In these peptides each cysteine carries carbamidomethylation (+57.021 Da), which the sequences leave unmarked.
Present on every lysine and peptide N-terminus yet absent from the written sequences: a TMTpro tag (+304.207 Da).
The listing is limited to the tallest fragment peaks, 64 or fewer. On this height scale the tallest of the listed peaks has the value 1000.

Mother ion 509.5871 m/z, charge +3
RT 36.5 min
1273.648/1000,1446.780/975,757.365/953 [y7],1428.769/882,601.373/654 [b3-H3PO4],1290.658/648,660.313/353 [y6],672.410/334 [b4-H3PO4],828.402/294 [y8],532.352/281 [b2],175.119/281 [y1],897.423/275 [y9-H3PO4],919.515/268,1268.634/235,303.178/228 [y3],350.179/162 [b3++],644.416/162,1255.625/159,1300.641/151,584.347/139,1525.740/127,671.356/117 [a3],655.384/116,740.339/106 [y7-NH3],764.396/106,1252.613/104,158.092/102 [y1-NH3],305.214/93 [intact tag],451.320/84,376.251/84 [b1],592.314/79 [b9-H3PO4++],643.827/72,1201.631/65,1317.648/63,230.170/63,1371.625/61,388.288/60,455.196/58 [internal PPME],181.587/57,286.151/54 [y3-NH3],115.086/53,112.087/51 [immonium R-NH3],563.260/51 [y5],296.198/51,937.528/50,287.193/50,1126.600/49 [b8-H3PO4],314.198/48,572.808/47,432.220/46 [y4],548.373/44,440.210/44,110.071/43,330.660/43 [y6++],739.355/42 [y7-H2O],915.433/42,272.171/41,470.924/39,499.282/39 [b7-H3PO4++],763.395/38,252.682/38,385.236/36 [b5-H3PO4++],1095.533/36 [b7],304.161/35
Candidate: ARS[Phospho]APPMEGAR - 0.99
Modifications: phosphorylation on S3
Chemical formula: C54[13C]7H105N18[15N]2O21PS
Monoisotopic mass: 1525.7397 Da
Explained intensity: 44%
Bond coverage: 9 of 10
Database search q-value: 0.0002
Protein match: Prostate tumor-overexpressed gene 1 protein homolog (Ptov1, Q91VU8)
Residues: 51-61
Species: Mus musculus
Neutral mass: 1525.739 Da

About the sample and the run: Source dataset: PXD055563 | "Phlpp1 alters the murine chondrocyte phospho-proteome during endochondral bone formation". The sample originates from Mus musculus. The sample: material: chondrocytes; extract: phosphopeptide enriched (Fe-NTA); fraction: 11. Protein cleavage by trypsin. Analysis was carried out on Orbitrap Fusion Lumos.